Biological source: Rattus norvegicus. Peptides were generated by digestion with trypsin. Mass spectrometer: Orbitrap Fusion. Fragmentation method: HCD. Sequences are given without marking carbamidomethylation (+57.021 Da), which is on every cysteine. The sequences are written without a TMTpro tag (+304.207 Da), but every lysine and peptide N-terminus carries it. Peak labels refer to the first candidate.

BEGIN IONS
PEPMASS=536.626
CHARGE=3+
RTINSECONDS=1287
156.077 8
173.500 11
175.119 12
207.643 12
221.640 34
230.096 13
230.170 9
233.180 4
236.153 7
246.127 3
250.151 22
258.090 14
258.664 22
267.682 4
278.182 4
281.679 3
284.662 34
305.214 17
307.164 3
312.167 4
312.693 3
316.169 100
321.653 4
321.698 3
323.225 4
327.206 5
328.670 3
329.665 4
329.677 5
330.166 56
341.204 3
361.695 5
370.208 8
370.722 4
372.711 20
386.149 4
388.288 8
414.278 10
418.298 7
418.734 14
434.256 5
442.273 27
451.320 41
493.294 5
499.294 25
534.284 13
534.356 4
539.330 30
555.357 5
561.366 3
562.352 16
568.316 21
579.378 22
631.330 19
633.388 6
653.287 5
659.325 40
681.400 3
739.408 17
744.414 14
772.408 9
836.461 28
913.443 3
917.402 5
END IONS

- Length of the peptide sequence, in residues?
  The peptide has 8 residues.

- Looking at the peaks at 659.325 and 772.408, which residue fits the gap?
  The observed gap, 113.083, agrees with the residue mass of leucine or isoleucine (L/I), 113.084.

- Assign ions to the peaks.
  * 451.320 = y1
* 579.378 = y2
* 739.408 = y3
* 370.208 = y3²⁺
* 836.461 = y4
* 418.734 = y4²⁺
* 442.273 = b1
* 221.640 = b1²⁺
* 499.294 = b2
* 250.151 = b2²⁺
* 659.325 = b3
* 330.166 = b3²⁺
* 772.408 = b4
* 561.366 = y2-H2O
* 562.352 = y2-NH3
* 281.679 = y2-NH3²⁺
* 361.695 = y3-NH3²⁺
* 414.278 = a1
* 631.330 = a3
* 744.414 = a4
* 230.096 = PC-CO internal
* 258.090 = PC internal
* 386.149 = PCQ internal
* 305.214 = cleaved tag

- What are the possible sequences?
  HGCIPCQK
Certainty: 99%

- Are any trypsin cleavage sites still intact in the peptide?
  No.